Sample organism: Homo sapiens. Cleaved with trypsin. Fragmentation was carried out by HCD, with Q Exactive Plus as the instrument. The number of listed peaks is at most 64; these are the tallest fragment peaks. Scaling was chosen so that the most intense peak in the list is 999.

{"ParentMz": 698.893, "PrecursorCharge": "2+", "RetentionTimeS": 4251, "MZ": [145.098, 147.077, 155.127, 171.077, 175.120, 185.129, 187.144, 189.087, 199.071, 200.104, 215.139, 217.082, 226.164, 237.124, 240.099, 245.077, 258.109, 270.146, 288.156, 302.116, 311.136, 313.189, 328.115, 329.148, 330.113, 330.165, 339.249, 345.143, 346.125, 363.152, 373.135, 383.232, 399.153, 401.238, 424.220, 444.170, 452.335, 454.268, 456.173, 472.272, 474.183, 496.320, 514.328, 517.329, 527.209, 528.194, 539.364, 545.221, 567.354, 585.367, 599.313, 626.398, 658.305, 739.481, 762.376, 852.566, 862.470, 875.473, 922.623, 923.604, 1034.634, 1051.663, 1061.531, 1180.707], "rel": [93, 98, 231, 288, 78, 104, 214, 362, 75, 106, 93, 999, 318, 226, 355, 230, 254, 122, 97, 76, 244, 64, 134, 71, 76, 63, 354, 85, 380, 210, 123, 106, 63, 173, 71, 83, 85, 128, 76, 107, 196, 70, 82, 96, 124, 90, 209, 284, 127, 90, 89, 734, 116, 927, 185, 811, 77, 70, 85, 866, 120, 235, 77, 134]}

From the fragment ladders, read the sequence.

Since the precursor at m/z 698.893 has charge 2+, its neutral mass is 1395.771 Da.

y series, C-terminal residue first, counted from water plus a proton (19.018):
y1 155.127: +136.109 = K(+8.01)
y2 226.164: +71.037 = A
y3 339.249: +113.085 = L/I
y4 452.335: +113.086 = L/I
y5 539.364: +87.029 = S
y6 626.398: +87.034 = S
y7 739.481: +113.083 = L/I
y8 852.566: +113.085 = L/I
y9 923.604: +71.038 = A
y10 1051.663: +128.059 = Q
y11 1180.707: +129.044 = E
Subtracting the last y ion from MH+: 216.07 = a gap (could be D + T, or E + S, in either order)

Starting from a proton (1.007), the b series reads from the N-terminus:
b2 217.082: +216.075 = a gap (could be C + L/I, or D + T, or E + S, in either order)
b3 346.125: +129.043 = E
b4 474.183: +128.058 = Q
b5 545.221: +71.038 = A
b6 658.305: +113.084 = L/I

Result: <gap 216.075>EQALLSSLLAK(+8), incomplete where a mass is shown. L is written for L/I.

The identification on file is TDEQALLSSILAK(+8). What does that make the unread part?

216.075 = TD (calculated 216.075)
Peptide mass: 1395.770 Da (calculated).

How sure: 99%
Matched peaks:
y1: 155.127
AL internal: 185.129
a2: 189.087
b2-H2O: 199.071
QA internal: 200.104
b2: 217.082
y2: 226.164
EQ-H2O internal: 240.099
DE internal: 245.077
EQ internal: 258.109
LSS-H2O internal: 270.146
LSS internal: 288.156
EQA-H2O internal: 311.136
QAL internal: 313.189
b3-H2O: 328.115
EQA internal: 329.148
y3: 339.249
b3: 346.125
DEQ internal: 373.135
LLSS internal: 401.238
DEQA internal: 444.170
y4: 452.335
b4-H2O: 456.173
b4: 474.183
y10-H2O^2: 517.329
b5-H2O: 527.209
b5-NH3: 528.194
y5: 539.364
b5: 545.221
y6: 626.398
b6: 658.305
y7: 739.481
y8: 852.566
y9: 923.604
y10-NH3: 1034.634
y10: 1051.663
y11: 1180.707